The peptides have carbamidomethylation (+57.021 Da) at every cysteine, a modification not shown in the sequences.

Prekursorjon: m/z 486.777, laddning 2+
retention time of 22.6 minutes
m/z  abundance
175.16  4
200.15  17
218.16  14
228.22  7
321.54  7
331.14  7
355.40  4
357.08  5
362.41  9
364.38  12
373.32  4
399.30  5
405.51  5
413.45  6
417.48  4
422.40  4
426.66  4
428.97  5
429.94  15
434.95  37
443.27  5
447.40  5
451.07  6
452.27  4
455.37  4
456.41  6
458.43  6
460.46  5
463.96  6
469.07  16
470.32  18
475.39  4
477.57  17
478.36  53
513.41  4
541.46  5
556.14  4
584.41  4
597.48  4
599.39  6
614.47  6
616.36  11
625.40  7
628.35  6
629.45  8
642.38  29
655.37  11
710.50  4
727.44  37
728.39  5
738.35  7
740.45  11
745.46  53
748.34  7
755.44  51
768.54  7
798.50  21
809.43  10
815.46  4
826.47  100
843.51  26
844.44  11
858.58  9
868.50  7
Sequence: NLEREIAK
Confidence: 0.99
PTMs: none
Intensity explained: 51%
Backbone bonds with an ion: 7 of 7
Measured neutral mass: 971.539 Da
Peak identities: b7+ 826.47, y6+ 745.46, b6+ 755.44, a6+ or y6-H2O+ 727.44, b5+ 642.38, a7+ 798.50, a2+ or y2-H2O+ 200.15, y7++ 429.94, y2+ 218.16, y6-H2O++ 364.38, y5+ 616.36, b7-NH3+ 809.43, y7+ 858.58, b6-NH3+ 738.35, b2+ 228.22, b5-NH3+ 625.40, y5-NH3+ 599.39, y4-NH3+ 443.27, b4+ 513.41

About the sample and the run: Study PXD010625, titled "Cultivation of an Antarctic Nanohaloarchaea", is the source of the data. The sample: run type: fraction series; organism: Candidatus Nanohaloarchaeum antarcticus with Halorubrum lacusprofundi (enrichment co-culture); material: cells (whole cell protein extract); extract: SDS-PAGE gel slice, in-gel trypsin digest; fraction: gel slice 95-175 kDa. Enzyme used for proteolysis: trypsin. Spectrometer: Orbitrap Fusion Lumos. MS2 resolution: low (0.5 m/z tolerance).